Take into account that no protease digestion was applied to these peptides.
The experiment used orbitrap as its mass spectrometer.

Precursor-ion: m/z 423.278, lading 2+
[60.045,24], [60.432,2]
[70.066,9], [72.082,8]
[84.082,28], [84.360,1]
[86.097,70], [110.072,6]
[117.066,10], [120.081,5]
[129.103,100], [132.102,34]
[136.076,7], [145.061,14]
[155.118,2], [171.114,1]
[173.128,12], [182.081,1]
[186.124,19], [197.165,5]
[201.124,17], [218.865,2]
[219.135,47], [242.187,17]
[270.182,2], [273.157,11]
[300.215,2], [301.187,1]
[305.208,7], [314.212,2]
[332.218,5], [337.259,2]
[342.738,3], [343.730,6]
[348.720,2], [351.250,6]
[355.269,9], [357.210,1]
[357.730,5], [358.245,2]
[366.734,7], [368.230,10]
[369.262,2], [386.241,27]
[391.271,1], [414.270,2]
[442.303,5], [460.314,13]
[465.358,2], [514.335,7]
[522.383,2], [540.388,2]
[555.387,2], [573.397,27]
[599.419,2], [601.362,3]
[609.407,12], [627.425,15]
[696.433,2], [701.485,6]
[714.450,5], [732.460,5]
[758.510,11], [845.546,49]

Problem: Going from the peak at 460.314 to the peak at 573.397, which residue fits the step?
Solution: The gap is 113.083, which matches leucine or isoleucine (L/I), residue mass 113.084.

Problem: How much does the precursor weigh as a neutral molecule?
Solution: 844.541 Da, calculated as (m/z − 1.00728) × 2.

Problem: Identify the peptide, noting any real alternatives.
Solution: SGKLKLSL - almost certain

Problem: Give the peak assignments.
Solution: 60.045 -> a1+; 84.082 -> imm K-NH3; 86.097 -> imm L/I; 117.066 -> a2+; 132.102 -> y1+; 145.061 -> b2+; 186.124 -> GK internal; 201.124 -> y2-H2O+; 219.135 -> y2+; 242.187 -> KL internal; 273.157 -> b3+; 305.208 -> b6-H2O++; 314.212 -> b6++; 332.218 -> y3+; 342.738 -> y6-NH3++; 348.720 -> b7-H2O++; 351.250 -> y6++; 355.269 -> LKL internal; 357.730 -> b7++; 358.245 -> a4+; 368.230 -> b4-H2O+; 386.241 -> b4+; 414.270 -> p-H2O++; 442.303 -> y4-H2O+; 460.314 -> y4+; 514.335 -> b5+; 555.387 -> y5-H2O+; 573.397 -> y5+; 609.407 -> b6-H2O+; 627.425 -> b6+; 696.433 -> b7-H2O+; 701.485 -> y6+; 714.450 -> b7+; 758.510 -> y7+; 845.546 -> p+

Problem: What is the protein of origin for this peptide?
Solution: Pleiotropic regulator 1 (PLRG1, O43660), residues 235 to 242.

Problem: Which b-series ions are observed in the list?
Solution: b2, b3, b4, b5, b6 and b7.

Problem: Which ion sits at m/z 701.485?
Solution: m/z 701.485 corresponds to y6+, i.e. the last 6 residues (KLKLSL), charge 1+.